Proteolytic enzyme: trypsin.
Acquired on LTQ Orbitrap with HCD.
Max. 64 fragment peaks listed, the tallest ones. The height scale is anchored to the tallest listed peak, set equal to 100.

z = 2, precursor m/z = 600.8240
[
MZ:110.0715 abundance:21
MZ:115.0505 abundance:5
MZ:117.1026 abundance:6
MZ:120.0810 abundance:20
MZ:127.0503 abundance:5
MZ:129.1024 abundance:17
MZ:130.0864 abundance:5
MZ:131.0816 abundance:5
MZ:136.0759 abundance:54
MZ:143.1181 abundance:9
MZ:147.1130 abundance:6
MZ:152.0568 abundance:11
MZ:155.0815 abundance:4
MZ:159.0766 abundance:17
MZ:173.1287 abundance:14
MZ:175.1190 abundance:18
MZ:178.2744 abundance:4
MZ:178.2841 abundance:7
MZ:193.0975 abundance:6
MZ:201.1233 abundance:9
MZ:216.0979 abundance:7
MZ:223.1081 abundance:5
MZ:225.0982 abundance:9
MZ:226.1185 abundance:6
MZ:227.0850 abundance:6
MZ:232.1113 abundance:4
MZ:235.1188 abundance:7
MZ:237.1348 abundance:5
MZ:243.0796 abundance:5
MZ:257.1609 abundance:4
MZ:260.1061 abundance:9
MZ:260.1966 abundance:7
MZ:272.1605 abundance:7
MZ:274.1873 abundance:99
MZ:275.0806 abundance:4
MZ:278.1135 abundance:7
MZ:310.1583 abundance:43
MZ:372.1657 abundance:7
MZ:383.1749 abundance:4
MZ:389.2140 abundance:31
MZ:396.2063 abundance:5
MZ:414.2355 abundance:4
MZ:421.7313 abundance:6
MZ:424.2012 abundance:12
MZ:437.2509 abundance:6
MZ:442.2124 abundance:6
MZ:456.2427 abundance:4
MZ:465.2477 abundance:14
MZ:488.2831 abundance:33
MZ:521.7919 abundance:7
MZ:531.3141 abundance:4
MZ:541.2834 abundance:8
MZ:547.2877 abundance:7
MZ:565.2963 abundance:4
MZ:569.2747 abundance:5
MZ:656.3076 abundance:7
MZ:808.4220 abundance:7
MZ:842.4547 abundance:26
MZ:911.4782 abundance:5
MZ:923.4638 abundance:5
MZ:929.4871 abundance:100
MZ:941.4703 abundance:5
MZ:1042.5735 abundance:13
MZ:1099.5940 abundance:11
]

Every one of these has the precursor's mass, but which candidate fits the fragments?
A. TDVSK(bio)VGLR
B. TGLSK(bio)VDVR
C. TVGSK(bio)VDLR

(B)
Matched b and y ions per candidate: 2 for A, 13 for B and 3 for C.

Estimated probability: 90%
Ion assignments:
ion	m/z
y6	929.4871
y2	274.1873
y4	488.2831
y3	389.2140
y5	842.4547
y1	175.1190
b2	159.0766
y6 2+	465.2477
LS-CO internal	173.1287
y7	1042.5735
SK(bio)-H2O internal	424.2012
y8	1099.5940
LS internal	201.1233
SK(bio)V internal	541.2834
SK(bio)VD internal	656.3076
b3	272.1605
y7 2+	521.7919
y5 2+	421.7313
SK(bio) internal	442.2124
a2	131.0816
K(bio)VD internal	569.2747
y6-H2O	911.4782
y6-H2O 2+	456.2427
y2-NH3	257.1609